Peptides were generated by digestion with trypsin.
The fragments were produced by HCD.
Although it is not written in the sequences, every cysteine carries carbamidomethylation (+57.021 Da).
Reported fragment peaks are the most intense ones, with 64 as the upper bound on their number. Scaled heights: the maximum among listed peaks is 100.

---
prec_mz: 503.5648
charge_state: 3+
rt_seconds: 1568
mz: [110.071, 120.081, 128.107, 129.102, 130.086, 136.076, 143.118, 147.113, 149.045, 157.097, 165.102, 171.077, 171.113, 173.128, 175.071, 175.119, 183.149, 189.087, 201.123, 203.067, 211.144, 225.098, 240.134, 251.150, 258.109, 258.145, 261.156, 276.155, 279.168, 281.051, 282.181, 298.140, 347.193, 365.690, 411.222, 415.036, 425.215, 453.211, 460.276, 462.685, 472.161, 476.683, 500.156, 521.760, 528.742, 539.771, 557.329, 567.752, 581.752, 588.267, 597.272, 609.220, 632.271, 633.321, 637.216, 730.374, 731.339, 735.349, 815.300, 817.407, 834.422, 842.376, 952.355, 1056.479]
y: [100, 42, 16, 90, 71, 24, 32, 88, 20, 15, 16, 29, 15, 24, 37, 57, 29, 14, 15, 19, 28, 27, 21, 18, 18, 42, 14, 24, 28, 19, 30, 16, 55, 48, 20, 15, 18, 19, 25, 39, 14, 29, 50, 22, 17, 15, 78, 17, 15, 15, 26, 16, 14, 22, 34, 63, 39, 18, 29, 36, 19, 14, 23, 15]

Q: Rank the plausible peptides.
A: DSLHSCDHPLAEK
Certainty: 0.99

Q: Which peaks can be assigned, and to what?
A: 110.071 is imm. H | 129.102 is y1-H2O | 130.086 is y1-NH3 | 147.113 is y1 | 173.128 is int. SL-CO | 175.071 is a2 | 183.149 is int. PL-CO | 201.123 is int. SL | 203.067 is b2 | 211.144 is int. PL | 225.098 is int. HS | 251.150 is int. LH | 258.145 is y2-H2O | 276.155 is y2 | 279.168 is y5 2+ | 282.181 is int. PLA | 298.140 is b3-H2O | 347.193 is y3 | 411.222 is int. PLAE | 425.215 is a4 | 453.211 is b4 | 460.276 is y4 | 476.683 is b8 2+ | 500.156 is int. HSCD | 528.742 is y9 2+ | 557.329 is y5 | 581.752 is b10 2+ | 588.267 is y10-H2O 2+ | 597.272 is y10 2+ | 815.300 is b7 | 952.355 is b8 | 1056.479 is y9

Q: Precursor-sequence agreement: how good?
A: The m/z calculates to 503.5648, so the error is 0.0 ppm.

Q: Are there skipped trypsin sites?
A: None were missed.

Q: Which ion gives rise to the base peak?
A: The peak at m/z 110.071 is the ion imm. H, which here means the immonium ion of histidine.

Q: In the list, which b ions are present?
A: b2, b4, b7, b8 and b10.